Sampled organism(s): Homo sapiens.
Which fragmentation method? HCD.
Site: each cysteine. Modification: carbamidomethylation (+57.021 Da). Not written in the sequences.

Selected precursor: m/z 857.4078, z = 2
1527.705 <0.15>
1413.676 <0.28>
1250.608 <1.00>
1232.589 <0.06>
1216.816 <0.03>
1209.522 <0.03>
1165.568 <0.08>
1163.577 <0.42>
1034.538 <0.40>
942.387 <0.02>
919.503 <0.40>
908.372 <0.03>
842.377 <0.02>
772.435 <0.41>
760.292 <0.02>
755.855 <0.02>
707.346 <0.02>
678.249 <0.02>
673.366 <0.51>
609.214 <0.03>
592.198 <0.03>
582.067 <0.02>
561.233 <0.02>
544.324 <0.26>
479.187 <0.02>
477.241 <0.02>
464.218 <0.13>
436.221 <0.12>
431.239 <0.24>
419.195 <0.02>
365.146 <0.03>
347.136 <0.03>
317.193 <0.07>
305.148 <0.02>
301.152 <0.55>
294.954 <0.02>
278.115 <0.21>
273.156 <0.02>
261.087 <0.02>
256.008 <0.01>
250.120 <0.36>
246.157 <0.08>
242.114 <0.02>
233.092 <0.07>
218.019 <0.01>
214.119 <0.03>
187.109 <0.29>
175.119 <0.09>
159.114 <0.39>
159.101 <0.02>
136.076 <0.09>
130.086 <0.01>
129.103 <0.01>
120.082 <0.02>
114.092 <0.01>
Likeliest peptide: SVNYSEDFVELNAAR [very strong]
PTMs: none
Explained intensity: 92%
Source protein: NADPH oxidase 4 (NOX4, Q9NPH5)
Residues: 131-145
Order not shown by the fragments: S1-V2
What each peak is:
1527.705 <0.15> y13
1413.676 <0.28> y12
1250.608 <1.00> y11
1232.589 <0.06> y11-H2O
1216.816 <0.03> ?
1209.522 <0.03> ?
1165.568 <0.08> ?
1163.577 <0.42> y10
1034.538 <0.40> y9
942.387 <0.02> b8
919.503 <0.40> y8
908.372 <0.03> ?
842.377 <0.02> ?
772.435 <0.41> y7
760.292 <0.02> ?
755.855 <0.02> y13-NH3^2
707.346 <0.02> y12^2
678.249 <0.02> ?
673.366 <0.51> y6
609.214 <0.03> ?
592.198 <0.03> ?
582.067 <0.02> ?
561.233 <0.02> ?
544.324 <0.26> y5
479.187 <0.02> ?
477.241 <0.02> ?
464.218 <0.13> b4
436.221 <0.12> a4
431.239 <0.24> y4
419.195 <0.02> ?
365.146 <0.03> int. NYS
347.136 <0.03> int. NYS-H2O
317.193 <0.07> y3
305.148 <0.02> ?
301.152 <0.55> b3
294.954 <0.02> ?
278.115 <0.21> int. NY
273.156 <0.02> a3
261.087 <0.02> ?
256.008 <0.01> ?
250.120 <0.36> int. NY-CO
246.157 <0.08> y2
242.114 <0.02> ?
233.092 <0.07> ?
218.019 <0.01> ?
214.119 <0.03> int. VN
187.109 <0.29> b2
175.119 <0.09> y1
159.114 <0.39> a2
159.101 <0.02> ?
136.076 <0.09> Y immonium
130.086 <0.01> ?
129.103 <0.01> ?
120.082 <0.02> F immonium
114.092 <0.01> ?